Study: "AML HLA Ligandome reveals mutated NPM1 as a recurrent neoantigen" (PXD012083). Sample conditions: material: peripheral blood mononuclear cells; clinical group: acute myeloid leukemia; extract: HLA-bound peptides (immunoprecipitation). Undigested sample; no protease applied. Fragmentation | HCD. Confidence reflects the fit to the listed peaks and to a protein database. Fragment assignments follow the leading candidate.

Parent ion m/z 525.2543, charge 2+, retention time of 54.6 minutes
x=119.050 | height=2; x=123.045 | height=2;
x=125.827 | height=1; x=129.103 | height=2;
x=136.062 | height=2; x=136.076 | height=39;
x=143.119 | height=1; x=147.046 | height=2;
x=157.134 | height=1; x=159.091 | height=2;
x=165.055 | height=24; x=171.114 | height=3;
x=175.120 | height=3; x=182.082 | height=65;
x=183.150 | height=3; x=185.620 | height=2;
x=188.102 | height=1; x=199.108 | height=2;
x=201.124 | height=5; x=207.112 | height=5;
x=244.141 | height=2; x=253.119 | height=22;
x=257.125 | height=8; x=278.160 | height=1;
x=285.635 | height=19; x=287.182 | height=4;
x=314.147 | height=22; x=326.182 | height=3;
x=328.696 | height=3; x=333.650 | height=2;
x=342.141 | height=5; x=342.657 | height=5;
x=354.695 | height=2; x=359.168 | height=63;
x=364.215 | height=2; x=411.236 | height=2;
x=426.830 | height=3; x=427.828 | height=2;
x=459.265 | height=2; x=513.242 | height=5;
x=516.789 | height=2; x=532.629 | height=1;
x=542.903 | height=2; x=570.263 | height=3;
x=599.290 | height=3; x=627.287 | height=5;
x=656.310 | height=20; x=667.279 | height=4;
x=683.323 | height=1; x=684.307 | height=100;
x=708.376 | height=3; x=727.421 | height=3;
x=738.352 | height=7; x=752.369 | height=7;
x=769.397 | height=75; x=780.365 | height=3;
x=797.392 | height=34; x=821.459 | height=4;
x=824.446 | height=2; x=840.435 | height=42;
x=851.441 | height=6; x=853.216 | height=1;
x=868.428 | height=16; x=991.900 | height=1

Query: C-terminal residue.
Tyrosine (Y).

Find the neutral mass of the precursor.
The calculation (m/z − 1.00728) × 2 returns 1048.494 Da.

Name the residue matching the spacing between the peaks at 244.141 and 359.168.
Spacing 115.027 -> aspartate (D), residue mass 115.027.

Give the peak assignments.
ion	m/z
y1	182.082
y2	253.119
b2	244.141
b3	359.168
b5	513.242
b5++	257.125
b6	570.263
b6++	285.635
b7	627.287
b7++	314.147
b8	684.307
b8++	342.657
b9	797.392
b10	868.428
b3-NH3	342.141
b8-NH3	667.279
b8-H2O++	333.650
b9-NH3	780.365
a7	599.290
a8	656.310
a9	769.397
a10	840.435
int GL-CO	143.119
int GL	171.114
imm. Y	136.076

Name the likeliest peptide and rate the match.
RSDPGGGGLAY
Confidence: 0.99
Could also be: n/a

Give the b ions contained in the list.
b2, b3, b5, b6, b7, b8, b9 and b10.

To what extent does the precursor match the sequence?
Calculation gives m/z 525.2542, hence an error of +0.3 ppm.

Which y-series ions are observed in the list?
y1 and y2.